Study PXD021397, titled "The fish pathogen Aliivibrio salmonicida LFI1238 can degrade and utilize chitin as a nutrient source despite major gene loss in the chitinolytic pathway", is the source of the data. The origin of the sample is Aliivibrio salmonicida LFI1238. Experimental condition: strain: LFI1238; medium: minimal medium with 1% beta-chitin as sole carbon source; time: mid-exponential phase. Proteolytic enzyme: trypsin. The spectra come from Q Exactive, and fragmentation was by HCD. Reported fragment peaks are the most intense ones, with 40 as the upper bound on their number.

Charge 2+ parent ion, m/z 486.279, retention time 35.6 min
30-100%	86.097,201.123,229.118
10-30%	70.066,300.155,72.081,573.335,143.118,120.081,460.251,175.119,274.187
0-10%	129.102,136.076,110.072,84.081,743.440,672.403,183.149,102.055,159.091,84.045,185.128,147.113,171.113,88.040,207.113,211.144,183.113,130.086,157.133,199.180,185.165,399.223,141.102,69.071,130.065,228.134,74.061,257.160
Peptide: DLAVLGEVR
How sure: 99%
Molecular formula: C42H74N12O14 | Explained intensity: 74% | Cleavages seen: 6 of 8 | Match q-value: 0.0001 | Protein: histidine kinase (VSAL_I2131, B6EI77) | Protein positions: 859-867 | Species: Aliivibrio salmonicida
Fragment assignments: {"72.081": "imm V", "84.045": "imm E-H2O", "86.097": "imm L/I", "88.040": "a1", "102.055": "imm E", "143.118": "int. AV-CO", "157.133": "int. LA-CO", "171.113": "int. AV", "175.119": "y1", "185.128": "int. LA", "201.123": "a2", "229.118": "b2", "257.160": "y2-NH3", "274.187": "y2", "300.155": "b3", "399.223": "b4", "460.251": "y4", "573.335": "y5", "672.403": "y6", "743.440": "y7"}